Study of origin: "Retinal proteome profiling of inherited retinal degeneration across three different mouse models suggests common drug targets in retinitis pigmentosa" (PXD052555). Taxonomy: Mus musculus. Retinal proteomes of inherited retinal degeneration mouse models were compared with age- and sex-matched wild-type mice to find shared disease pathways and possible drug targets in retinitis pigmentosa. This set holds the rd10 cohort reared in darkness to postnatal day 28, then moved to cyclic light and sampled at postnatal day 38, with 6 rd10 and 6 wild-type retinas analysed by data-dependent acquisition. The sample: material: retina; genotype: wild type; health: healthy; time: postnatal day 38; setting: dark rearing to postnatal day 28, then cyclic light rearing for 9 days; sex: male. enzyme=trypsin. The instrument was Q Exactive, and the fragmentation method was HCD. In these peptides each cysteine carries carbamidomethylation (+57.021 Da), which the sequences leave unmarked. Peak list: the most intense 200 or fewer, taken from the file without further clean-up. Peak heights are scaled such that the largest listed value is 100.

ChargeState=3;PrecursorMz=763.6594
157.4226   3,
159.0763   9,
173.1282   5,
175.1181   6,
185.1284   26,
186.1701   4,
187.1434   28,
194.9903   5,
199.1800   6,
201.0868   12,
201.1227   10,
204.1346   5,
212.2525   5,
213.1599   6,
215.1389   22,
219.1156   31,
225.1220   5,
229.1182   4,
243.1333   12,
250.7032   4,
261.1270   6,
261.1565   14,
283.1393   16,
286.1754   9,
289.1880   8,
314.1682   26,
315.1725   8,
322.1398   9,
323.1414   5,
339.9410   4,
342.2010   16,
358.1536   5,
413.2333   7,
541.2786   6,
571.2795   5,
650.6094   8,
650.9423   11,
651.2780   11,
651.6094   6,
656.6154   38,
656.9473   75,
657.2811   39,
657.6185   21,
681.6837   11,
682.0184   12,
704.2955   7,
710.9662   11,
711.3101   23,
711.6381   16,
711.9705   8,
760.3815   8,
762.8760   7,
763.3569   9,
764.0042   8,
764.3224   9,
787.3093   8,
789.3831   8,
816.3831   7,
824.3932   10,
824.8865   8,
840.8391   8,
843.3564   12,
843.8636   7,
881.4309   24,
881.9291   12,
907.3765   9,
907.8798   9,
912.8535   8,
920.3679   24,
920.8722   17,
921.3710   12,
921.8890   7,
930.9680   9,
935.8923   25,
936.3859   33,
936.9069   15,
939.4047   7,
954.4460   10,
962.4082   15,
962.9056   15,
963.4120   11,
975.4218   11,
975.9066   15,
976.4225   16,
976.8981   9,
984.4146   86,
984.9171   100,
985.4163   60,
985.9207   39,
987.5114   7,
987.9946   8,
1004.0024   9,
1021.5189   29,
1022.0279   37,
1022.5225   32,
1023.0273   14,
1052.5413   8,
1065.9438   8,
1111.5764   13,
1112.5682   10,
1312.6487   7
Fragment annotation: 204.13 y2, 261.16 y3, 704.30 y6, 843.36 y15^2, 907.38 y16^2, 935.89 y17^2, 984.41 y18^2, 656.62 y18^3, 1065.94 y19^2, 710.97 y19^3, 159.08 b2, 322.14 b3, 975.42 y18-H2O^2, 975.91 y18-NH3^2, 283.14 internal PGQ, 656.95 y18^3 iso1, 657.28 y18^3 iso2, 657.62 y18^3 iso3, 843.86 y15^2 iso1, 907.88 y16^2 iso1, 936.39 y17^2 iso1, 984.92 y18^2 iso1, 985.42 y18^2 iso2, 985.92 y18^2 iso3
Best hit: SAYPGQITSNMFCAGYLEGGK plus a calcium ion in place of two protons (+37.947 Da), site not determined [0.40]
Measured neutral mass: 2287.956 Da